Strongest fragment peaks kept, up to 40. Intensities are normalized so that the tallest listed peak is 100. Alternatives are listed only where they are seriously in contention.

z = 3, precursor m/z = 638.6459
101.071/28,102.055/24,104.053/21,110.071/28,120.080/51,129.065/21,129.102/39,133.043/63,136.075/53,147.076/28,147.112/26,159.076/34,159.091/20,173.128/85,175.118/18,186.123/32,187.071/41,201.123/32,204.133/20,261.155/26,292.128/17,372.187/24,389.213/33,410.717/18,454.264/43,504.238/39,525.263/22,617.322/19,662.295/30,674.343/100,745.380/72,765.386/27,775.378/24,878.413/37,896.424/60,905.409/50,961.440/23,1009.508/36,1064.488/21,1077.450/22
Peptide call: GAELIHGSMIC[Carbamidomethyl]AGLDQGGK (99%)
Mods: carbamidomethylation on C11 | Calculated monoisotopic mass: 1912.9135 Da | Precursor error: +1.2 ppm | Matched intensity: 59% | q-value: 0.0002 | Order taken from the database: G1-A2, E3-S8
Marked peaks: 147.112 y1 | 204.133 y2 | 261.155 y3 | 389.213 y4 | 504.238 y5 | 617.322 y6 | 674.343 y7 | 745.380 y8 | 905.409 y9 | 129.065 b2 | 765.386 b8 | 896.424 b9 | 1009.508 b10 | 129.102 y1-H2O | 186.123 y2-H2O | 372.187 y4-NH3 | 878.413 b9-H2O | 101.071 a2 | 102.055 immonium E | 104.053 immonium M | 110.071 immonium H | 133.043 immonium C(cam)

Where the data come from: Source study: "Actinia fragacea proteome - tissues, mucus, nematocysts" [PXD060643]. The sample comes from Actinia fragacea. Sample conditions: extract: SDT buffer protein extract, trypsin digest. The digesting enzyme was trypsin. The mass spectrometer used for acquisition was Q Exactive HF.